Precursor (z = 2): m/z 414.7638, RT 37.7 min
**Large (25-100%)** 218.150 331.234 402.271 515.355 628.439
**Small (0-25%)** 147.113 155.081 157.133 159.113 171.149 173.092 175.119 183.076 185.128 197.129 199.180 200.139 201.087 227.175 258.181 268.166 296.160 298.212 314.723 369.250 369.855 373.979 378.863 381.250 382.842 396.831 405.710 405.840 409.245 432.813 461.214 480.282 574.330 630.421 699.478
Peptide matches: {"EAIIALAK": 0.50, "EAILALAK": 0.50}
Leucine and isoleucine cannot be told apart here.
Precursor neutral mass: 827.513 Da
Identified fragments for the leading candidate:
- 147.113: y1
- 157.133: internal-AI-28
- 173.092: a2
- 183.076: b2-18
- 185.128: internal-AI
- 199.180: internal-II-28
- 200.139: y2-18
- 201.087: b2
- 218.150: y2
- 227.175: internal-II
- 258.181: y5^2
- 296.160: b3-18
- 298.212: internal-AII
- 314.723: y6^2
- 331.234: y3
- 369.250: internal-AIIA
- 402.271: y4
- 409.245: b4-18
- 480.282: b5-18
- 515.355: y5
- 628.439: y6
- 699.478: y7

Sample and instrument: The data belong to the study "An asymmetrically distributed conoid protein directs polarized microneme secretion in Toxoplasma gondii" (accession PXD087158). The biological source of the sample is Toxoplasma gondii ME49. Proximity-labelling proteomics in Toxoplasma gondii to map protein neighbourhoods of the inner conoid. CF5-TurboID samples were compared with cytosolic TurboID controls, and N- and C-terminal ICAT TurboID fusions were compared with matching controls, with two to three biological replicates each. Sample details: extract: streptavidin enrichment of biotinylated proteins, in-gel tryptic digest. Digestion protease: trypsin.